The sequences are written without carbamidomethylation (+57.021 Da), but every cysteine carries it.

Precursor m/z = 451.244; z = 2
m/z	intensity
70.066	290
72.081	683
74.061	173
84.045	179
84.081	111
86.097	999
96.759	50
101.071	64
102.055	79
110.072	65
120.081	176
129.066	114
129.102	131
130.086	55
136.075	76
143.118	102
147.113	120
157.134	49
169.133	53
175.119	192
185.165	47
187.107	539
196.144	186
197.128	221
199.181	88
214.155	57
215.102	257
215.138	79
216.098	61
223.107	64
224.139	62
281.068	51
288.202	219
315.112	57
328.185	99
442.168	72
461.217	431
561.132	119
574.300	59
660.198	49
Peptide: DVLIPGCK 0.99
Elemental formula: C39H68N10O12S | Backbone bonds with an ion: 4 of 7 | Neutral mass: 900.473 Da | Residues the ladder does not order: D1-V2, P5-C7
Peak assignments:
L/I immonium 86.097
V immonium 72.081
a2 187.107
y4 461.217
P immonium 70.066
b2 215.102
y1-18 129.102
y1 147.113
K-17 immonium 84.081
b3 328.185
y5 574.300
internal PGC 315.112
y1-17 130.086

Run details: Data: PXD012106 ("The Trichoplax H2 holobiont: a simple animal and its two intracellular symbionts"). Biological source: Trichoplax sp. H2. Sample details: material: whole animals. The proteins were cleaved with trypsin. Fragment spectra were generated by HCD and measured on Q Exactive.